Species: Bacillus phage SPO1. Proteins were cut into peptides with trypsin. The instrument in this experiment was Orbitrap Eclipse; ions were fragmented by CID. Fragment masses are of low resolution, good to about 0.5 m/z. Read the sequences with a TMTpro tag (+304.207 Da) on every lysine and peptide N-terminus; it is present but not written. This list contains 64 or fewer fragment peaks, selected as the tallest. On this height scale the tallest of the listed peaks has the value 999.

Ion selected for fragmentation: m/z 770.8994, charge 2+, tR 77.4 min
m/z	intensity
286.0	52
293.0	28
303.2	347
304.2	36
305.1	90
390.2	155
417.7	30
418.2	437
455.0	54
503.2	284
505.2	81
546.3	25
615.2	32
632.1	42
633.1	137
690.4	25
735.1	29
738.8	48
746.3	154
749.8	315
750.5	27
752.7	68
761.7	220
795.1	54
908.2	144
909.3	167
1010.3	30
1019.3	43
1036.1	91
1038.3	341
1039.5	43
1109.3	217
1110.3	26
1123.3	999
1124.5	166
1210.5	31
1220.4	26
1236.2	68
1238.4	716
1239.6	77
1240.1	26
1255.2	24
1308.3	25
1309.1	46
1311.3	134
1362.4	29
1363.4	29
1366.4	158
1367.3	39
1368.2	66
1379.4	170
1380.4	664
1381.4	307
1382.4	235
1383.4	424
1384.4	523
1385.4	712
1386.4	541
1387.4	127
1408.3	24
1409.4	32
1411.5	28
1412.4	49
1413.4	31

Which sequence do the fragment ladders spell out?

For precursor m/z 770.8994 and charge 2+: neutral mass 1539.784 Da.

y series, read from the C-terminus, beginning at water plus a proton (19.018):
y2 303.2: +284.2 = maybe F + H, or H + M(+15.99), or Q + R; order not shown
y4 503.2: +200.0 = maybe A + E, or C + P, or L/I + S, or T + V; order not shown
y5 632.1: +128.9 = E
y6 795.1: +163.0 = possibly Y
y7 908.2: +113.1 = L/I
y8 1036.1: +127.9 = Q
y9 1123.3: +87.2 = S
Step from the final y ion to the whole peptide (MH+): 417.5 = L/I with the terminal +304.21

The b ladder begins at 1.007 (a proton) and is read from the N-terminus:
b1 418.2: +417.2 = L/I with the terminal +304.21
b2 505.2: +87.0 = S
b3 633.1: +127.9 = Q
b4 746.3: +113.2 = L/I
b5 909.3: +163.0 = possibly Y
b6 1038.3: +129.0 = E
b7 1109.3: +71.0 = A
b8 1238.4: +129.1 = E
b9 1366.4: +128.0 = Q
Gap from the last b ion to MH+ - H2O: 156.4 = R

Together the steps give LSQL[gap 163.0]EAEQR, with each open stretch written as its mass. Any L could be I.

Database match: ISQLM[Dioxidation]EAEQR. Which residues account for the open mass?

Gap 163.0 -> M[Dioxidation] (163.030)
Its calculated mass is 1539.789 Da, and the precursor gives 1539.784.

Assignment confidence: very likely
Assignments: y2 +QR at 303.2, y4 +AE at 503.2, y5 +E at 632.1, y6 +M[Dioxidation] at 795.1, y7 +L at 908.2, y8 +Q at 1036.1, y9 +S at 1123.3, b1 +I at 418.2, b2 +S at 505.2, b3 +Q at 633.1, b4 +L at 746.3, b5 +M[Dioxidation] at 909.3, b6 +E at 1038.3, b7 +A at 1109.3, b8 +E at 1238.4, b9 +Q at 1366.4, y2-NH3 at 286.0, y8-NH3 at 1019.3, b8-H2O at 1220.4, a1 at 390.2, a6 at 1010.3, a8 at 1210.5, prec-H2O 2+ at 761.7, b6 iso1 at 1039.5, b7 iso1 at 1110.3, y9 iso1 at 1124.5, b8 iso1 at 1239.6, b9 iso1 at 1367.3